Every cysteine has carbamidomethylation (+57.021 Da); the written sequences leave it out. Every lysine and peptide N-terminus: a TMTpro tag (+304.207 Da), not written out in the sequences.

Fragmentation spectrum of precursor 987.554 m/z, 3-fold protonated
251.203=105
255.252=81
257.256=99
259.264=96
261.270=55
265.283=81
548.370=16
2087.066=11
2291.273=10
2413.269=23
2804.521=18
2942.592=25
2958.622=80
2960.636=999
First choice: FSMPGFKGEGPEVDVNLPK
Match probability: 60%
Ions assigned: [(548.37, "y2"), (2087.07, "b14"), (2291.27, "y16"), (2413.27, "b17"), (2960.64, "parent")]

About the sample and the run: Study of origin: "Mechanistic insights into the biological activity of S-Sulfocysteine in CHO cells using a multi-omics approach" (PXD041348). Sample: Cricetulus griseus. Sample details: run type: fraction series; strain: CHO-K1 GS; material: cells; extract: tryptic peptides, high pH reversed-phase fraction; fraction: fraction 4. The protein sample was treated with trypsin for digestion. Run on timsTOF Pro.